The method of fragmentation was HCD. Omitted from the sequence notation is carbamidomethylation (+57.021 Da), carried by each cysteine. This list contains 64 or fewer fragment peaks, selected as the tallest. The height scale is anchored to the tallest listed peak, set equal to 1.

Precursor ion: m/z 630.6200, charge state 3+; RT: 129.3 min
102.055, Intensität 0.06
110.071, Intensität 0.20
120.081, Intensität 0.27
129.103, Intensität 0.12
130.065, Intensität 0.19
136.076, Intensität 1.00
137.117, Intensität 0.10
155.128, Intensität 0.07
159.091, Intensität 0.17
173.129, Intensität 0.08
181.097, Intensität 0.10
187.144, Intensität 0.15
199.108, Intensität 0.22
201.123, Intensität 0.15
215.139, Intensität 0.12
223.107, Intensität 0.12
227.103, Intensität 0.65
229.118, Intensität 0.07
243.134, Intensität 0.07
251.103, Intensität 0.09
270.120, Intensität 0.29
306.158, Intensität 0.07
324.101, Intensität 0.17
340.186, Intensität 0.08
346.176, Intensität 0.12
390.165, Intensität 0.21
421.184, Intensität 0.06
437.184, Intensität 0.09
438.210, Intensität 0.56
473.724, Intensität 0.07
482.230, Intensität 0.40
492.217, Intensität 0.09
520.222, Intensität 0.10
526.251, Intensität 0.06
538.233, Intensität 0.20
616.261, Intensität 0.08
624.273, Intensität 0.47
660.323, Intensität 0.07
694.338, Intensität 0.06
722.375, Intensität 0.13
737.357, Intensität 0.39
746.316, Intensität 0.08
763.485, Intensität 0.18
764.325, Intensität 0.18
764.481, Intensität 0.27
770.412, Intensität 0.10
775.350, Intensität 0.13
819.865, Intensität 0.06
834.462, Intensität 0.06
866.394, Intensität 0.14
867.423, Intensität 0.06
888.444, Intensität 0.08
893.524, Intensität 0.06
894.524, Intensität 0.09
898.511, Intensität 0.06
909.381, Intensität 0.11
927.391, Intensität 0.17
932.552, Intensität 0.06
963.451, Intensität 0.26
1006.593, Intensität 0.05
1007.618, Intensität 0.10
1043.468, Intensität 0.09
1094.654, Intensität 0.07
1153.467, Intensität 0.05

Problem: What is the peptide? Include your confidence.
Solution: YCLTPEYPELGEPAHN
Posterior probability: 99%
Next best: none

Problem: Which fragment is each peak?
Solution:
* 102.06 = immonium E
* 110.07 = immonium H
* 136.08 = immonium Y
* 181.10 = int(TP-H2O)
* 187.14 = int(LT-CO)
* 199.11 = int(TP)
* 215.14 = int(LT)
* 227.10 = int(PE)
* 243.13 = int(EL)
* 270.12 = y2
* 306.16 = int(PAH)
* 324.10 = b2
* 340.19 = int(PEL)
* 390.17 = int(PEY)
* 421.18 = y4-NH3
* 437.18 = b3
* 438.21 = y4
* 482.23 = y9^2
* 520.22 = b4-H2O
* 526.25 = int(PELGE)
* 538.23 = b4
* 616.26 = int(PEYPE)
* 624.27 = y6
* 737.36 = y7
* 746.32 = b6-H2O
* 764.33 = b6
* 866.39 = y8
* 909.38 = b7-H2O
* 927.39 = b7
* 963.45 = y9